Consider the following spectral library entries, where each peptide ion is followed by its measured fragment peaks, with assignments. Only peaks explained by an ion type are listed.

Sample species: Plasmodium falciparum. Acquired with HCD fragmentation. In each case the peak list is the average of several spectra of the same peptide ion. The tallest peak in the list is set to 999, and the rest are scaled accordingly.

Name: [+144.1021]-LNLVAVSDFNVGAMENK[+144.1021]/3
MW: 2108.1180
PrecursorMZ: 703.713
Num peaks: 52
129.102 100 int VG-CO
143.118 62 int VA-CO
145.108 247 whole tag
157.098 50 int VG
169.098 46 int VS-H2O
171.113 61 int VA
186.124 82 int NV-CO
187.108 29 int VS
200.140 43 int NL-CO
203.067 68 int SD
214.119 67 int NV
226.083 32 int EN-H2O
228.135 95 int NL
230.199 38 a1+
233.096 26 int ME-CO
235.108 114 int DF-CO
244.093 53 int EN
258.194 76 b1+
261.091 42 int ME
262.119 191 int FN
263.103 49 int DF
284.125 50 int VSD-H2O
291.216 688 y1+
302.135 31 int VSD
332.125 21 int AME
350.135 34 int SDF
361.188 20 int FNV
377.147 37 int DFN
388.233 117 y2-NH3+
405.259 510 y2+
457.327 282 a3+
464.179 49 int SDFN
485.322 815 b3+
516.292 154 y3-H2O+
517.281 38 y3-NH3+
534.302 300 y3+
556.396 91 a4+
584.391 748 b4+
655.428 999 b5+
665.343 289 y4+
726.501 27 a6+
736.380 141 y5+
754.497 267 b6+
775.389 50 y6-H2O+
776.377 74 y6-NH3+
793.402 660 y6+
823.518 32 b7-H2O+
841.530 44 b7+
892.472 88 y7+
938.547 38 b8-H2O+
956.557 235 b8+
1006.514 36 y8+
How sure: firm

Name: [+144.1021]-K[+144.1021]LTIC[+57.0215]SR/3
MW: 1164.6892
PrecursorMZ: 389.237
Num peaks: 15
133.044 220 C(cam) immonium
145.109 999 whole tag
158.093 307 y1-NH3+
175.120 853 y1+
209.157 363 b1++
245.125 127 y2-NH3+
262.152 187 y2+
265.699 144 b2++
307.218 314 b3-H2O++
316.224 256 b3++
405.157 231 y3-NH3+
422.183 413 y3+
535.267 390 y4+
636.314 305 y5+
749.401 176 y6+
How sure: firm

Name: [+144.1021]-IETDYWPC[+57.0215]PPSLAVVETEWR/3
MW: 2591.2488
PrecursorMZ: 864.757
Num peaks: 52
136.076 100 Y immonium
145.108 38 whole tag
157.097 21 int PS-CO
158.092 15 y1-NH3+
159.092 114 W immonium
167.082 68 int PS-H2O
175.119 38 y1+
183.113 17 int SL-H2O
185.092 38 int PS
195.113 41 int PP
201.124 24 int SL
229.119 17 int VE
230.096 39 int PC[+57.0215]-CO
258.091 32 int PC[+57.0215]
258.193 19 b1+
264.134 48 int PPS-H2O
270.181 15 int AVV
280.166 34 int PSL-H2O
282.145 52 int PPS
298.176 24 int PSL
344.171 22 y2-NH3+
361.199 209 y2+
369.214 22 int PSLA
387.237 38 b2+
395.229 44 int PPSL
444.170 26 int WPC[+57.0215]
466.266 69 int PPSLA
468.280 20 int PSLAV
470.273 49 b3-H2O+
488.285 37 b3+
490.241 26 y3+
565.335 71 int PPSLAV
585.301 62 b4-H2O+
591.290 146 y4+
603.311 999 b4+
643.840 47 y11++
683.363 28 y12-H2O++
692.367 713 y12++
702.319 19 y5-H2O+
720.330 107 y5+
738.380 133 a5+
748.363 22 b5-H2O+
766.375 616 b5+
819.400 213 y6+
918.469 144 y7+
924.460 135 a6+
952.454 216 b6+
989.506 133 y8+
1102.589 30 y9+
1189.623 27 y10+
1286.677 53 y11+
1383.729 71 y12+
How sure: firm